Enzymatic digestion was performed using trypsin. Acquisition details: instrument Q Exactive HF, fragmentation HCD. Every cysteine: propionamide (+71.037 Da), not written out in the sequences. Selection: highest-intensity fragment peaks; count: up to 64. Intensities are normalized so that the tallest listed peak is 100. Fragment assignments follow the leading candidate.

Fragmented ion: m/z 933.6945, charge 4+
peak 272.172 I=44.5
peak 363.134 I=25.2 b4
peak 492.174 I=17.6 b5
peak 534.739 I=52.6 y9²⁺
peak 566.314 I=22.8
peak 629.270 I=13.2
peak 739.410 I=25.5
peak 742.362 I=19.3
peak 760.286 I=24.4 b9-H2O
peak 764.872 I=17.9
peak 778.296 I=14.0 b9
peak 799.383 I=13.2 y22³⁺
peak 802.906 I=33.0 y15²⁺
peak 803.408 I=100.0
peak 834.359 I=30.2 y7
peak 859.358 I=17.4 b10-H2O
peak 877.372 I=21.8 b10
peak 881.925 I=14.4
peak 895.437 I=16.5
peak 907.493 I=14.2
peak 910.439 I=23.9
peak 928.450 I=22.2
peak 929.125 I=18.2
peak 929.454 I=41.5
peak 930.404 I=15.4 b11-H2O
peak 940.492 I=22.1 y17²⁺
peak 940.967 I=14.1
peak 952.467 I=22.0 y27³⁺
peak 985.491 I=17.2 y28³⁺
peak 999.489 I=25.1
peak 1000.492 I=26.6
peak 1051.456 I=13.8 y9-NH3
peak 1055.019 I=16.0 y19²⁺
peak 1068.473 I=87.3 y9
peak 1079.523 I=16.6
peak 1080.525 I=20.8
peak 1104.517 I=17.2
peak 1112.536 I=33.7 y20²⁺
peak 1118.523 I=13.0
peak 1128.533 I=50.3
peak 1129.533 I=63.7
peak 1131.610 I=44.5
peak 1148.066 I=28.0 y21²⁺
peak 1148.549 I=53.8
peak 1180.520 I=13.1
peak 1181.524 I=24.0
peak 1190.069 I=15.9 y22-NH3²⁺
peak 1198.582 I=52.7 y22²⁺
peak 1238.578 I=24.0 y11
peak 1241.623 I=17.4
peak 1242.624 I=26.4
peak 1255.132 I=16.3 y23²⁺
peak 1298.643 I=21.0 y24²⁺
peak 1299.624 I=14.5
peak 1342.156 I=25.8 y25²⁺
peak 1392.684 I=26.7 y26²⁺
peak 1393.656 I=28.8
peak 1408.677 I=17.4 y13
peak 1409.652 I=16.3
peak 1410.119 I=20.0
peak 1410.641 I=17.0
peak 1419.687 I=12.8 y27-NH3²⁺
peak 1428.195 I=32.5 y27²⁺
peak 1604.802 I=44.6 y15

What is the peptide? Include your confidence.
TGGM(+15.99)EGGTAVATSSLTADNDFKPVGIGLPHSENNQDK [almost certain, 99%]